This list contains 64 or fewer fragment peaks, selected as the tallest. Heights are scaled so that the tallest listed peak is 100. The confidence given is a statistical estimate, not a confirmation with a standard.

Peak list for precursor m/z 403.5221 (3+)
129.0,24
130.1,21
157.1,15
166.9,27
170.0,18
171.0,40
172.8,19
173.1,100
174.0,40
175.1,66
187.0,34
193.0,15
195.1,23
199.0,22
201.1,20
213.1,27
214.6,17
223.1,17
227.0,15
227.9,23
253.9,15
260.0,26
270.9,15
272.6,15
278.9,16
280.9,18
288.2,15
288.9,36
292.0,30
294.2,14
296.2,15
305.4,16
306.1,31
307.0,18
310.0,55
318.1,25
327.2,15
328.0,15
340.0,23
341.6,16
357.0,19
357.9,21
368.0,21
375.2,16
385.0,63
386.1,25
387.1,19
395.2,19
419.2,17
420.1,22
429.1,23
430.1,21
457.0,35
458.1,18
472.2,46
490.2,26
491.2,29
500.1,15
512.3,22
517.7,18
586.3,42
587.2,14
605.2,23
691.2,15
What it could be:
  HGDFFDAIMR [secure, 99%]
PTMs: none | Monoisotopic mass: 1207.5444 Da | Explained intensity: 24% | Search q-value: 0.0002 | Protein's organism: Trichodesmium erythraeum | Order not fixed by the main ion series: H1-G2
Peak labels:
157.1,y1-H2O+
175.1,y1+
195.1,b2+
292.0,b3-H2O+
306.1,y2+
310.0,b3+
419.2,y3+
457.0,b4+
472.2,y4-H2O+
490.2,y4+
517.7,b9++
605.2,y5+

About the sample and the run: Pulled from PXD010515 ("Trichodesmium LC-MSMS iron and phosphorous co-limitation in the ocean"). The sample originates from Trichodesmium erythraeum IMS101. The sample: strain: IMS101. The proteins were cleaved with trypsin. MS/MS acquired on Orbitrap Fusion. Expect fragment mass errors of up to 0.5 m/z.